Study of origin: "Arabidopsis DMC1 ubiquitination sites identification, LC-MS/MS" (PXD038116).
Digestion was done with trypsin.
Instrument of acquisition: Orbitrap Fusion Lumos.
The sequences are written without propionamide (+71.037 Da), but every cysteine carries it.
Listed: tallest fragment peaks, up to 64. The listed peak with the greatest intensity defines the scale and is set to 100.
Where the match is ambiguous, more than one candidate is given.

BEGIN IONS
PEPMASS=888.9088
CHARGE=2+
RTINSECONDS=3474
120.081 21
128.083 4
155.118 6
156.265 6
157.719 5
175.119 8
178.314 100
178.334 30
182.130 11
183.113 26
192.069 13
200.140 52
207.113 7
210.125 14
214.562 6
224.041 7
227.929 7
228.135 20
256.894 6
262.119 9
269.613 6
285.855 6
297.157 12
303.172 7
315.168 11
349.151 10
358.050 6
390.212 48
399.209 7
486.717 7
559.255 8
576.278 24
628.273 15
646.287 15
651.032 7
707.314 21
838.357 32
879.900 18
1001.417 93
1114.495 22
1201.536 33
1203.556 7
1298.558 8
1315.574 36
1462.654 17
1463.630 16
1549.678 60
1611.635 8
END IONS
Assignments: 175.119 y1 +R, 390.212 y4 +SGA, 707.314 y7 +MAD, 838.357 y8 +M, 1001.417 y9 +Y, 1114.495 y10 +I, 1315.574 y12 +NS, 1462.654 y13 +F, 1549.678 y14 +S, 228.135 b2 +QV, 315.168 b3 +S, 576.278 b5 +FN, 1201.536 b10, 1298.558 y12-NH3, 210.125 b2-H2O, 297.157 b3-H2O, 559.255 b5-NH3, 646.287 b6-NH3, 200.140 a2, 879.900 precursor-H2O(2+), 262.119 int. FN, 349.151 int. SFN, 120.081 immonium F
Assignment: QVSFNSIYMMADSGAR
P(correct): 0.99
Modified residues: none | Elemental formula: C75H117N21O25S2 | Calculated mass: 1775.7971 Da | Precursor error: +3.4 ppm | Backbone bonds with an ion: 11 of 15 | Order not fixed by the main ion series: Q1-V2, A11-D12, S13-A15